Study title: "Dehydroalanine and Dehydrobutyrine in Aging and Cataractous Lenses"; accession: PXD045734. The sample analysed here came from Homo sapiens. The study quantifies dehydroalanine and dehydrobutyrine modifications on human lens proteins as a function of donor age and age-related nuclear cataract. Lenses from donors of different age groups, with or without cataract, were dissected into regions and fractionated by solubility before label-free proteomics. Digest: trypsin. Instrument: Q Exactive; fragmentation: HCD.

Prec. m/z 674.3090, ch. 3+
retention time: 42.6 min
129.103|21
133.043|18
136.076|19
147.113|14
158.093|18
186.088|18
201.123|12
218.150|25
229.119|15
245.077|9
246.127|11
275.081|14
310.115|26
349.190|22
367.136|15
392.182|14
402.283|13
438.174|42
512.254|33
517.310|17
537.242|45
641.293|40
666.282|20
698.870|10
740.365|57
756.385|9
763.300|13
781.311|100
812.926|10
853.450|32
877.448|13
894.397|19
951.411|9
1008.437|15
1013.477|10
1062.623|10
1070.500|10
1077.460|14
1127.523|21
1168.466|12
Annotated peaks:
781.311	b7
740.365	y6
537.242	b5
438.174	b4
641.293	y5
512.254	y4
853.450	y7
310.115	b2
218.150	y2
349.190	y3
1127.523	y10
129.103	y1-H2O
666.282	b6
136.076	imm. Y
894.397	b8
133.043	imm. C(cam)
367.136	b3
229.119	VE internal
1008.437	b10
392.182	VEY internal
275.081	GGC(cam) internal
147.113	y1
763.300	b7-H2O
1168.466	b11
201.123	y2-NH3
1070.500	y9
1013.477	y8
245.077	ED internal
951.411	b9
Peptide candidates:
#1 (cam)-DHGAVEDLGGC(cam)LVEYMAK [0.70]
#2 DH(cam)GAVEDLGGC(cam)LVEYMAK [0.05]
The peaks do not settle the modification site.
Observed mass: 2019.905 Da